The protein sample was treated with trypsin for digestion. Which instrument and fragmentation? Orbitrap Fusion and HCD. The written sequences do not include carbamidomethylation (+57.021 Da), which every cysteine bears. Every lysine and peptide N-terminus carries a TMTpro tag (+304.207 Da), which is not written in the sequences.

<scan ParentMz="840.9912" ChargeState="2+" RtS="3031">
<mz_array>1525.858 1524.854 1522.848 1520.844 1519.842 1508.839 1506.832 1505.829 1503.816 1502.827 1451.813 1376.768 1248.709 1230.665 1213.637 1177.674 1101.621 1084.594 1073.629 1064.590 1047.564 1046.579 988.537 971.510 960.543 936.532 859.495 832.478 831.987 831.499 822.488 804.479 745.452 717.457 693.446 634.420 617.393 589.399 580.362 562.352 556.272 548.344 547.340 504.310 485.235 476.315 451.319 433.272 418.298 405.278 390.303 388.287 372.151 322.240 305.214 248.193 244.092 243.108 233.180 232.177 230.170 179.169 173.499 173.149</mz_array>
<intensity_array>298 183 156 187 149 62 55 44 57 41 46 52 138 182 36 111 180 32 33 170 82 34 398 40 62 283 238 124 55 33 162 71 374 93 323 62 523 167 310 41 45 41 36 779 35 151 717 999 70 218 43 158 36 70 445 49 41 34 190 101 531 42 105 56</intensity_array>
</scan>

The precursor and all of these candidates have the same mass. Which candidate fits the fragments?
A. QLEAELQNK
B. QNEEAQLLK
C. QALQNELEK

Selected: C, QALQNELEK. Matched b and y ions: 4 for A, 4 for B and 16 for C.

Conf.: confident
Fragment ions:
433.272  b1
504.310  b2
451.319  y1
617.393  b3
305.214  cleaved tag
988.537  b6
745.452  b4
693.446  y3
580.362  y2
936.532  y5
859.495  b5
405.278  a1
1230.665  b8
1101.621  b7
1064.590  y6
589.399  a3
822.488  y4
476.315  a2
1248.709  y8
832.478  parent-17^2+
1177.674  y7
717.457  a4
1047.564  y6-17
804.479  y4-18
960.543  a6
831.987  parent-18^2+
244.092  internal NE
562.352  y2-18
971.510  b6-17
1213.637  b8-17
372.151  internal QNE
485.235  internal LQNE
1046.579  y6-18
243.108  internal QN
831.499  a5
1073.629  a7
1084.594  b7-17